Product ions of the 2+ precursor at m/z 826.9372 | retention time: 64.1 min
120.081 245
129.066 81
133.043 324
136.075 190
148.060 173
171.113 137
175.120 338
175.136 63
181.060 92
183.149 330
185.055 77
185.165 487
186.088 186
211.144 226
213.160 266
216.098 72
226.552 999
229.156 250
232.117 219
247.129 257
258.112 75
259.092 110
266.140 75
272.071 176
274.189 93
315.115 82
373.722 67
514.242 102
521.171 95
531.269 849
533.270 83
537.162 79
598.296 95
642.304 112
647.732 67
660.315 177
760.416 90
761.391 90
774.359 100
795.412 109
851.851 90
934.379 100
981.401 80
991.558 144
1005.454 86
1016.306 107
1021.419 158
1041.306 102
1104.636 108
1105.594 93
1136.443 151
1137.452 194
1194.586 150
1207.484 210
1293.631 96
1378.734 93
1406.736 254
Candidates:
- VIAC[+57.0215]ITHPVLSSGAVE, likely
Measured neutral mass: 1651.860 Da
Fragment ions:
120.081 245 ?
129.066 81 ?
133.043 324 C(cam) immonium
136.075 190 ?
148.060 173 y(1)
171.113 137 ?
175.120 338 ?
175.136 63 ?
181.060 92 ?
183.149 330 ?
185.055 77 ?
185.165 487 a(2)
186.088 186 ?
211.144 226 ?
213.160 266 b(2)
216.098 72 ?
226.552 999 ?
229.156 250 ?
232.117 219 ?
247.129 257 y(2)
258.112 75 ?
259.092 110 ?
266.140 75 ?
272.071 176 ?
274.189 93 ?
315.115 82 ?
373.722 67 ?
514.242 102 ?
521.171 95 ?
531.269 849 ?
533.270 83 ?
537.162 79 ?
598.296 95 ?
642.304 112 ?
647.732 67 ?
660.315 177 ?
760.416 90 ?
761.391 90 y(8)
774.359 100 ?
795.412 109 b(7)
851.851 90 ?
934.379 100 ?
981.401 80 ?
991.558 144 b(9)
1005.454 86 ?
1016.306 107 ?
1021.419 158 ?
1041.306 102 ?
1104.636 108 b(10)
1105.594 93 ?
1136.443 151 ?
1137.452 194 ?
1194.586 150 ?
1207.484 210 ?
1293.631 96 ?
1378.734 93 ?
1406.736 254 b(14)

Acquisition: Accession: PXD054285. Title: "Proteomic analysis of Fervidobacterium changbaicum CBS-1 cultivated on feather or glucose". The sample comes from Fervidobacterium changbaicum. Experimental condition: strain: CBS-1; genome: CP026721. Proteolytic enzyme: trypsin. Spectra were acquired on Orbitrap Exploris 480.